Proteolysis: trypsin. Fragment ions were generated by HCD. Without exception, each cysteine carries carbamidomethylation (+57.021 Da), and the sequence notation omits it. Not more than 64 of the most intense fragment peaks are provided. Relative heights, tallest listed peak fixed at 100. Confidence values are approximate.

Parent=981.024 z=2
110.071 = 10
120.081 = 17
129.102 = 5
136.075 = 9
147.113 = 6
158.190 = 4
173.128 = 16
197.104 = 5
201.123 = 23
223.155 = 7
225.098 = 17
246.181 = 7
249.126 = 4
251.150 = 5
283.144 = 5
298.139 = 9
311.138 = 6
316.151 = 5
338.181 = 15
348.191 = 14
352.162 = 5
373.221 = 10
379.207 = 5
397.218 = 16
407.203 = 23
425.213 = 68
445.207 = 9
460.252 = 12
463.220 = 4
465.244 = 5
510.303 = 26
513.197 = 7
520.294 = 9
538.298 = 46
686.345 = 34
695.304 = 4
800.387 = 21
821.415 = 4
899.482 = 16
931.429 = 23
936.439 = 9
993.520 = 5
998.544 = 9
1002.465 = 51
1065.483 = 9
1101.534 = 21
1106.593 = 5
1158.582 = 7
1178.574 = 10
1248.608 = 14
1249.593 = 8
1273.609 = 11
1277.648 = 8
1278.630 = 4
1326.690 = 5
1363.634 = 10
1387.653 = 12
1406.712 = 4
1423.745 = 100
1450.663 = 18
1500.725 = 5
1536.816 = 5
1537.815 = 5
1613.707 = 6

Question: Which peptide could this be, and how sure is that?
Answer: TVSHIPGYINYLDELVK, firm

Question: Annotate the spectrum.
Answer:
  147.113 y1
  246.181 y2
  993.520 y8
  1326.690 y11
  1423.745 y12
  1536.816 y13
  201.123 b2
  425.213 b4
  538.298 b5
  129.102 y1-H2O
  1406.712 y12-NH3
  407.203 b4-H2O
  173.128 a2
  397.218 a4
  510.303 a5
  338.181 SHI internal
  110.071 immonium H
  136.075 immonium Y
  1537.815 y13 iso1

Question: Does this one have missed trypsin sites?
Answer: None were missed.

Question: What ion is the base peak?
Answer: m/z 1423.745 represents y12, namely the last 12 residues (PGYINYLDELVK), charge 1+.